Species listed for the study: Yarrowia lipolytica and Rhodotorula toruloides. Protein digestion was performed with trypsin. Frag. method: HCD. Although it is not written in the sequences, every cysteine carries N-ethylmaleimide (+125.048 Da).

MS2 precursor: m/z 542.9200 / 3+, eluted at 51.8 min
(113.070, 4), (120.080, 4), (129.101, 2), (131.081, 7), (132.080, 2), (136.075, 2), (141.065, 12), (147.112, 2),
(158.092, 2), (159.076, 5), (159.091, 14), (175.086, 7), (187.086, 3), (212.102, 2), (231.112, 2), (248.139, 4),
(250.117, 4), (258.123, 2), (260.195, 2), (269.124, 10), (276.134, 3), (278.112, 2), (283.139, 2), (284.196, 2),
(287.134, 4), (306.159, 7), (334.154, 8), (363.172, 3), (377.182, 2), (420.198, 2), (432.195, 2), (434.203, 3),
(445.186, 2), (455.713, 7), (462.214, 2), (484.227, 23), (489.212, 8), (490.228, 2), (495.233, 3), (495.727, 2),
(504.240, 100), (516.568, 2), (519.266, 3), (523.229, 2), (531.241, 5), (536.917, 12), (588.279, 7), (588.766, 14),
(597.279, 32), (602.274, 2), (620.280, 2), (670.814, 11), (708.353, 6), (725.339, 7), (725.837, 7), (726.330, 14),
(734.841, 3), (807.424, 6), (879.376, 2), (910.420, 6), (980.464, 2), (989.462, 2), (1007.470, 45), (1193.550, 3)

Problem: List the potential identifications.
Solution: GTQFWPGQHVGCGK
Conf.: 0.99

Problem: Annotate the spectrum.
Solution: y1+ at 147.112; y3+ at 432.195; y4+ at 489.212; y5+ at 588.279; y6+ at 725.339; y6++ at 363.172; y8+ at 910.420; y8++ at 455.713; y9+ at 1007.470; y9++ at 504.240; y10+ at 1193.550; y10++ at 597.279; y11++ at 670.814; y12++ at 734.841; y12+++ at 490.228; b2+ at 159.076; b3+ at 287.134; b4+ at 434.203; b5+ at 620.280; y1-H2O+ at 129.101; y9-NH3++ at 495.727; y10-NH3++ at 588.766; y12-NH3++ at 726.330; b2-H2O+ at 141.065; b3-H2O+ at 269.124; b5-H2O+ at 602.274; a2+ at 131.081; precursor-H2O+++ at 536.917; int QF-CO at 248.139; int QF at 276.134; int PGQ at 283.139; int FW-CO at 306.159; int FW at 334.154; int TQF at 377.182; int PGQH at 420.198; int QFW at 462.214; int PGQHV at 519.266; imm. F at 120.080; imm. W at 159.091